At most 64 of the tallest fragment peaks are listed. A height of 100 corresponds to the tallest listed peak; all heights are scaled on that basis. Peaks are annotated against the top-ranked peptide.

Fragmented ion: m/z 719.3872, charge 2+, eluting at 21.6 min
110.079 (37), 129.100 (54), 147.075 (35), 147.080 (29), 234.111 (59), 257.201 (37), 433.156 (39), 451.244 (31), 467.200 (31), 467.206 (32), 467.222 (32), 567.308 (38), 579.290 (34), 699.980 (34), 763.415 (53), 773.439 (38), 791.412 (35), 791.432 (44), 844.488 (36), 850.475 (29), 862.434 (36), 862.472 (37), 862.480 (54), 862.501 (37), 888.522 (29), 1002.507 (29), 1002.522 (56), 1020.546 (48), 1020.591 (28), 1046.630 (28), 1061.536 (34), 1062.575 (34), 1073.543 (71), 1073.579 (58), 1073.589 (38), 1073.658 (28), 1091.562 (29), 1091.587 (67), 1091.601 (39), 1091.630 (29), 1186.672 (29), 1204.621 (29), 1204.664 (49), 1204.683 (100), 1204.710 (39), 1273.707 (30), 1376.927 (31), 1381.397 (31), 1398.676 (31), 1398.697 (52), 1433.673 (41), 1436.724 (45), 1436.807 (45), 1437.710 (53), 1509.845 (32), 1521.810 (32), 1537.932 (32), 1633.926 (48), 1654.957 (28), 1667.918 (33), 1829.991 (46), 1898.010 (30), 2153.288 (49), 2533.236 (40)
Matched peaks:
ion	m/z
y1 +Q	147.08
y2 +S	234.11
b8	791.43
b9 +A	862.48
b11 +AS	1020.55
b12 +A	1091.59
b13 +L	1204.66
b8-18	773.44
b11-18	1002.52
b12-18	1073.58
b13-18	1186.67
b14-18	1273.71
a2	129.10
Call: VGPLHSSLAASALSQ
ID confidence: 90%
Other candidates: none close
Formula: C62H104N18O21; Explained intensity: 24%; Bond coverage: 6 of 14; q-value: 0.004; Source protein: Neurogenic locus notch homolog protein 1 (NOTCH1, P46531); Protein positions: 2347-2361

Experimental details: The sample was sourced from Homo sapiens. Conditions of this sample: run type: fraction series; strain: IHW09043; material: HLA-homozygous B lymphoblastoid cells; medium: RPMI with 15% fetal bovine serum and sodium pyruvate; extract: HLA-DQ-bound peptides (SPVL3 antibody affinity eluate); fraction: RP-HPLC fraction 21. There was no protease digestion in this experiment. Data were collected on TripleTOF 5600.